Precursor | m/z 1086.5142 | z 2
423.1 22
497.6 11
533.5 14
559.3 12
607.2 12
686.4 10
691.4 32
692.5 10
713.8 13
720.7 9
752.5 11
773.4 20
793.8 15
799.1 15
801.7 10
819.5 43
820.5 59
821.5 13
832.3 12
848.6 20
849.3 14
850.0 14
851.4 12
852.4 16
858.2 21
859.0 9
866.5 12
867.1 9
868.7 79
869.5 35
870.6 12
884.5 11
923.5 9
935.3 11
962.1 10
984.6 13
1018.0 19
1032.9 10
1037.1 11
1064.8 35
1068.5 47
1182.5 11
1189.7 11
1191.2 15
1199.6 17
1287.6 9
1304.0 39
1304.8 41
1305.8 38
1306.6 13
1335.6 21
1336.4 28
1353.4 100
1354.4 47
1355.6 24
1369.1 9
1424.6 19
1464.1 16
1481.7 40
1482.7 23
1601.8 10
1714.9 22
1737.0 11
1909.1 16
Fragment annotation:
m/z 423.1: b4-H2O
m/z 533.5: y5
m/z 691.4: b6
m/z 692.5: b6 iso1
m/z 819.5: b8
m/z 820.5: b16 2+
m/z 851.4: y8-NH3
m/z 866.5: y17 2+
m/z 868.7: y8
m/z 869.5: y8 iso1
m/z 1037.1: y20 2+
m/z 1182.5: y11-NH3
m/z 1189.7: b12
m/z 1199.6: y11
m/z 1287.6: b13-NH3
m/z 1304.8: b13
m/z 1305.8: b13 iso1
m/z 1335.6: y13-H2O
m/z 1353.4: y13
m/z 1354.4: y13 iso1
m/z 1424.6: y14
m/z 1481.7: y15
m/z 1482.7: y15 iso1
Leading candidate: VIIDLHGAPGSQ(+0.98)N(+0.98)GYDNSGQK [leaning, 80%] or VIIDLHGAPGSQN(+0.98)GYDNSGQ(+0.98)K [doubtful, 5%] or VIIDLHGAPGSQN(+0.98)GYDN(+0.98)SGQK [doubtful, 5%]
From protein: Glycoside hydrolase family 5 protein (M408DRAFT_327240, A0A0C2XSA6)
Taxon: Serendipita vermifera

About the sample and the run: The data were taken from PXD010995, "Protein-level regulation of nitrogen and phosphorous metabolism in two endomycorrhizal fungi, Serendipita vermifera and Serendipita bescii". Origin (species): Serendipita vermifera MAFF 305830. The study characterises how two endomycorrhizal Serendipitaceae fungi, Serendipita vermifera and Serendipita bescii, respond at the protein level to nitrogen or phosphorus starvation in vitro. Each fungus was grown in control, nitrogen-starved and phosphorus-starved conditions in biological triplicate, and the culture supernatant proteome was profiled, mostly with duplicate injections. Recorded for this sample: method: 2D LC-MS/MS, LTQ Orbitrap. Digestion was done with trypsin. MS2 resolution: low (0.5 m/z tolerance).